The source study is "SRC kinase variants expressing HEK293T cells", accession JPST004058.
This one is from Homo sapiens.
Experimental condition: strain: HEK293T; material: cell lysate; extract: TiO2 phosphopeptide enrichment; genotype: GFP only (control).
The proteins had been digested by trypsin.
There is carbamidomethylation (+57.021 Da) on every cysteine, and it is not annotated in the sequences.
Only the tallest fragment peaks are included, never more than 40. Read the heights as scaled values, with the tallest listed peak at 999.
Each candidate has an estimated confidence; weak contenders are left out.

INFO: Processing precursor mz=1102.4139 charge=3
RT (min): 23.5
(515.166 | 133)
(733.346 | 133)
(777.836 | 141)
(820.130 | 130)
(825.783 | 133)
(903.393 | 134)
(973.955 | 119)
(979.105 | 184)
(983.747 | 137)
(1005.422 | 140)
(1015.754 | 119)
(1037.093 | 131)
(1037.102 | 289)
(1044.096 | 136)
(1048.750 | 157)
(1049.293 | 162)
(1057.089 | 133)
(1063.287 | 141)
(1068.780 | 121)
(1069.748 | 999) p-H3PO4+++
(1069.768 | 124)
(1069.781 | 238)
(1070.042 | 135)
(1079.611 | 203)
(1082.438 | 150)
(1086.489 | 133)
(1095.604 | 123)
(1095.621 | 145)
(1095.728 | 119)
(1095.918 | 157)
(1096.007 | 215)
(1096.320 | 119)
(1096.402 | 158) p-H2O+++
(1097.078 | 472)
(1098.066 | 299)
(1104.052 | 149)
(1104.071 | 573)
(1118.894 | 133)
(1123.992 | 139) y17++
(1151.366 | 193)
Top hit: M(ox)QNT(ph)DDEERPQLS(ph)DDERQQLS(ph)EEEK
Reliability: tentative
Precursor neutral mass: 3304.220 Da